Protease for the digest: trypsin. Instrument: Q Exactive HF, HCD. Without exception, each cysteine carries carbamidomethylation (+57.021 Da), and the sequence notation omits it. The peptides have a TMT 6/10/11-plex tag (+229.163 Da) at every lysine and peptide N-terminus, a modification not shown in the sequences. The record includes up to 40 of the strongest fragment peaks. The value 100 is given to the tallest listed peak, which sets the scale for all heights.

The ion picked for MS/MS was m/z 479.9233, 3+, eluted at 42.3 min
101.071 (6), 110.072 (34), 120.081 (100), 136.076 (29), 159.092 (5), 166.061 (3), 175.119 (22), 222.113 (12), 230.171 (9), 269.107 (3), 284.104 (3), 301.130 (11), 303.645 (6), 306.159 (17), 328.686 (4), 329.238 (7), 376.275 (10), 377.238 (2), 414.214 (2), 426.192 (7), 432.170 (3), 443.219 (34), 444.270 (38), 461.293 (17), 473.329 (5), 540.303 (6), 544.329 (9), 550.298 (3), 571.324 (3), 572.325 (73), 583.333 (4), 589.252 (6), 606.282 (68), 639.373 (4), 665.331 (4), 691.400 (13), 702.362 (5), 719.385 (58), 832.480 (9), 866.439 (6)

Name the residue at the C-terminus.
It is arginine (R).

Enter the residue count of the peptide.
9 amino acid residues.

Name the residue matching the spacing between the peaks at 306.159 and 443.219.
Taking the difference yields 137.060, in agreement with histidine (H), residue mass 137.059.

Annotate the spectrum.
y1 at 175.119, y2 at 306.159, y3 at 443.219, y3(2+) at 222.113, y4 at 606.282, y4(2+) at 303.645, y6 at 866.439, b1 at 329.238, b2 at 444.270, b3 at 572.325, b5 at 832.480, y3-NH3 at 426.192, y4-NH3 at 589.252, b4-NH3 at 702.362, a3 at 544.329, prec(2+) at 719.385, int. HM at 269.107, int. YH at 301.130, int. LYH at 414.214, int. YHM at 432.170, imm. Q at 101.071, imm. H at 110.072, imm. F at 120.081, imm. Y at 136.076, tag ion at 230.171

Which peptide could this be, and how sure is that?
VDQFLYHMR
ID confidence: 0.99
Close rivals: n/a

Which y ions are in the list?
y1, y2, y3, y4 and y6.

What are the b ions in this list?
b1, b2, b3 and b5.

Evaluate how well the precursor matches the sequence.
Since the calculated m/z is 479.9219, the error works out to +3.0 ppm.

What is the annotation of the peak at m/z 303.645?
Ion: y4(2+). m/z: 303.645. Corresponds to the last 4 residues (YHMR), charge 2+.